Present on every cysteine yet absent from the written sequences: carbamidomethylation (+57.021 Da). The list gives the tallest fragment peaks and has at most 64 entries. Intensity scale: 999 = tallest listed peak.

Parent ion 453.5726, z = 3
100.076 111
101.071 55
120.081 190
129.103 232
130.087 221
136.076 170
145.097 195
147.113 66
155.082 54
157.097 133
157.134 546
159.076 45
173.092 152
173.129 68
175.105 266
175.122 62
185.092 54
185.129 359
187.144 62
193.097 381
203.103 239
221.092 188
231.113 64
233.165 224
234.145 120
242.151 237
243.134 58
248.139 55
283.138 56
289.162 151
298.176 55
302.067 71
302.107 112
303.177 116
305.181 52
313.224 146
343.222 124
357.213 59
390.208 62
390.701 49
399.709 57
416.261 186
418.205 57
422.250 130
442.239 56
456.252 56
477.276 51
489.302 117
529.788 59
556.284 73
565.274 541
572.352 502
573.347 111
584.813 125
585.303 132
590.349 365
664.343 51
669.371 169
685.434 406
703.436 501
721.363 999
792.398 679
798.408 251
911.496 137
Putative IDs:
- ATQFIELNHSAK, 99%
Modified residues: none | Chemical formula: C60H95N17O19 | Intensity explained: 21% | Bonds covered: 9 of 11 | Protein's organism: Liquorilactobacillus hordei | Precursor neutral mass: 1357.696 Da
Explained peaks:
100.076 111 ?
101.071 55 imm Q
120.081 190 imm F
129.103 232 y1-H2O
130.087 221 y1-NH3
136.076 170 ?
145.097 195 a2
147.113 66 y1
155.082 54 b2-H2O
157.097 133 ?
157.134 546 ?
159.076 45 ?
173.092 152 b2
173.129 68 ?
175.105 266 ?
175.122 62 ?
185.092 54 ?
185.129 359 ?
187.144 62 ?
193.097 381 ?
203.103 239 ?
221.092 188 ?
231.113 64 ?
233.165 224 ?
234.145 120 ?
242.151 237 ?
243.134 58 ?
248.139 55 ?
283.138 56 b3-H2O
289.162 151 ?
298.176 55 ?
302.067 71 ?
302.107 112 ?
303.177 116 ?
305.181 52 y3
313.224 146 ?
343.222 124 ?
357.213 59 ?
390.208 62 ?
390.701 49 y7-H2O^2+
399.709 57 y7^2+
416.261 186 ?
418.205 57 ?
422.250 130 ?
442.239 56 y4
456.252 56 y8^2+
477.276 51 ?
489.302 117 ?
529.788 59 y9^2+
556.284 73 y5
565.274 541 ?
572.352 502 ?
573.347 111 ?
584.813 125 y10-H2O^2+
585.303 132 y10-NH3^2+
590.349 365 ?
664.343 51 ?
669.371 169 y6
685.434 406 ?
703.436 501 ?
721.363 999 ?
792.398 679 ?
798.408 251 y7
911.496 137 y8
Likely co-fragmented peptide: IAGVFENR, 2+, precursor 453.25. Ions: 185.129: b2, 242.151: b3, 289.162: y2, 418.205: y3, 565.274: y4, 664.343: y5, 721.363: y6, 792.398: y7

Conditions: The sample: organism: Liquorilactobacillus hordei; strain: TMW 1.1822; material: whole culture cells; treatment: none (single culture); time: 10 hour; medium: water kefir medium. The protease here was trypsin. Run on Q Exactive HF, fragmented with HCD.